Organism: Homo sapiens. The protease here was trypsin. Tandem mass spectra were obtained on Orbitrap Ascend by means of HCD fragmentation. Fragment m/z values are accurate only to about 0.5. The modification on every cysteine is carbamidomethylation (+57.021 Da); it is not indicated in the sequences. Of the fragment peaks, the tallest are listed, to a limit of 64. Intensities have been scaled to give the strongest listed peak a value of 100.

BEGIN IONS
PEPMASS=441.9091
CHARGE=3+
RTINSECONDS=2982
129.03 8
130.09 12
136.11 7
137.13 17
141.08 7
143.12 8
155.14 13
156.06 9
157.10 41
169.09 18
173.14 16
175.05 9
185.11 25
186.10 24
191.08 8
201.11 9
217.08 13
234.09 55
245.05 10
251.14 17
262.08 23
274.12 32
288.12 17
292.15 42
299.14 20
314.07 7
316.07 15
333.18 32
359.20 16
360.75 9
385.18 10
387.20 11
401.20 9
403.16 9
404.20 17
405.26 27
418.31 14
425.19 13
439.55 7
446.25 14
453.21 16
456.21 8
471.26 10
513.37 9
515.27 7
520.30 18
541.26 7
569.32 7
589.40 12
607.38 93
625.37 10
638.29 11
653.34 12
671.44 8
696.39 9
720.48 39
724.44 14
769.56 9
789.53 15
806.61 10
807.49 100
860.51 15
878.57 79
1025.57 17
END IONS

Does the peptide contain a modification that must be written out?
Yes, as follows: a heavy SILAC label on K12.

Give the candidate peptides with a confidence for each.
LANFASLSDLHK(+8.01) (0.99)

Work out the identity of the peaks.
- y1-18, 137.13
- y1, 155.14
- a2, 157.10
- b2, 185.11
- y2-18, 274.12
- y2, 292.15
- b3, 299.14
- b7^2+, 359.20
- y6^2+, 360.75
- y7^2+, 404.20
- y3, 405.26
- b4, 446.25
- y9^2+, 513.37
- y4, 520.30
- y5, 607.38
- y6, 720.48
- y7, 807.49
- y8-18, 860.51
- y8, 878.57
- y9, 1025.57

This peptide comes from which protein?
Acyl-coenzyme A diphosphatase NUDT19 (NUDT19, A8MXV4), residues 267 to 278.

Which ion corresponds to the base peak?
m/z: 807.49 | Ion: y7 | Description: the last 7 residues (SLSDLHK), charge 1+